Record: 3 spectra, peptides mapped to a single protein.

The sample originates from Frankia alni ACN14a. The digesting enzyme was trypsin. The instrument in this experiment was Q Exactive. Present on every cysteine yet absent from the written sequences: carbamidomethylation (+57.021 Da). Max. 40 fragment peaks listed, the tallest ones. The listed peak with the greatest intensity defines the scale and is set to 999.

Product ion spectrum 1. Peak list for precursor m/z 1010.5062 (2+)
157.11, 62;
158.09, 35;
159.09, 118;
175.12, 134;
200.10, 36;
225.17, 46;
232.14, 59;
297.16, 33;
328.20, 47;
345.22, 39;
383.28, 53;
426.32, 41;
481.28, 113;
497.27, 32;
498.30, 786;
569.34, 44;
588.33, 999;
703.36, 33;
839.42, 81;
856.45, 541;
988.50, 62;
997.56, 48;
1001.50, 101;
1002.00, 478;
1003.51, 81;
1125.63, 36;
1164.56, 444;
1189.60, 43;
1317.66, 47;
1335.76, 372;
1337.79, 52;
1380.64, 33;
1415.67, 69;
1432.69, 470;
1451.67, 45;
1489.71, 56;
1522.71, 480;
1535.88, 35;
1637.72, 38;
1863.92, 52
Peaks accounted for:
175.12: y1
232.14: y2
345.22: y3
588.33: y5
703.36: y6
1164.56: y9
1380.64: y11
1451.67: y12
1522.71: y13
1637.72: y14
1863.92: y16
383.28: b3
498.30: b4
569.34: b5
856.45: b8
1003.51: b9
1189.60: b10
1317.66: b11
1432.69: b12
1489.71: b13
157.11: y1-18
158.09: y1-17
328.20: y3-17
481.28: b4-17
839.42: b8-17
1415.67: b12-17
1001.50: prec-18^2
1002.00: prec-17^2
159.09: imm W
Top candidate: RILDAATDFWQDGWIGR
ID confidence: confident, 99%
Probable second peptide in the scan: SAVGVASLPLGAPVEVEVVAR [z=2] - y9 997.56, y11 1125.63, y13 1335.76, y15 1535.88

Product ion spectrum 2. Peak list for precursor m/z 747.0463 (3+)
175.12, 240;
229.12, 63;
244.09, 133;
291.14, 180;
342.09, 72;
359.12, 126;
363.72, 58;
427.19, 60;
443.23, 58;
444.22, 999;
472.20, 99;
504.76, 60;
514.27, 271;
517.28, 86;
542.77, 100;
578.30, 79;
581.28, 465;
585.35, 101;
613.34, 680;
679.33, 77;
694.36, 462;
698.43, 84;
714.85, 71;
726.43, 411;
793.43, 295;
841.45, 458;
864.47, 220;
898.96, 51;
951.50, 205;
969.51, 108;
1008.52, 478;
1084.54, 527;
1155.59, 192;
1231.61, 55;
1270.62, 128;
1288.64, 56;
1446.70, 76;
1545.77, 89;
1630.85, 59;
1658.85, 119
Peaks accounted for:
175.12: y1
444.22: y4
581.28: y5
291.14: y5^2
694.36: y6
793.43: y7
864.47: y8
951.50: y9
1008.52: y10
504.76: y10^2
1155.59: y11
578.30: y11^2
1270.62: y12
898.96: y17^2
443.23: b5
514.27: b6
613.34: b7
726.43: b8
363.72: b8^2
841.45: b9
969.51: b10
1084.54: b11
542.77: b11^2
1231.61: b12
1288.64: b13
1446.70: b15
1545.77: b16
1658.85: b17
427.19: y4-17
679.33: b14-18^2
714.85: b15-18^2
585.35: a7
698.43: a8
1630.85: a17
229.12: internal LD
244.09: internal DQ
359.12: internal DQD
472.20: internal LDQD
Top candidate: RGGTAAVLDQDFGSAVIHPGDR
ID confidence: confident, 99%

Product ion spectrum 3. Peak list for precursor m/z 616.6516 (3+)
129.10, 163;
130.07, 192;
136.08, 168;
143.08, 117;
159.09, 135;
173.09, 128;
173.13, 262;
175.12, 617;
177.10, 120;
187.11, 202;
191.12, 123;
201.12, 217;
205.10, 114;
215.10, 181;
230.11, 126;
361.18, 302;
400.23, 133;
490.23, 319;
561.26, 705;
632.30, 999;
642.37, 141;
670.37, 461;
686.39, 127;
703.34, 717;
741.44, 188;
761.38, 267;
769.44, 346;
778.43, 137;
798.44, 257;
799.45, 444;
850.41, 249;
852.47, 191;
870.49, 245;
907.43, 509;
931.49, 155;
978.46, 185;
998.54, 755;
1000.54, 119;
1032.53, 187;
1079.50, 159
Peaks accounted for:
175.12: y1
361.18: y3
490.23: y4
561.26: y5
632.30: y6
703.34: y7
850.41: y8
907.43: y9
978.46: y10
1079.50: y11
670.37: b5
769.44: b6
870.49: b7
998.54: b9
852.47: b7-18
642.37: a5
741.44: a6
143.08: internal AA
173.09: internal TA
173.13: internal VT-28
177.10: internal GF-28
201.12: internal VT
205.10: internal GF
230.11: internal TAG
159.09: imm W
Top candidate: IRDWVVTAGFAAAEADR
ID confidence: confident, 99%

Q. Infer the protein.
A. S-adenosylmethionine transferase (FRAAL0300, Q0RTX0).

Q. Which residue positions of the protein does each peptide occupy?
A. RGGTAAVLDQDFGSAVIHPGDR (146-167), RILDAATDFWQDGWIGR (172-188), IRDWVVTAGFAAAEADR (222-238).

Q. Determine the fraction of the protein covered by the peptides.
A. 56 of the 267 residues, or 21%.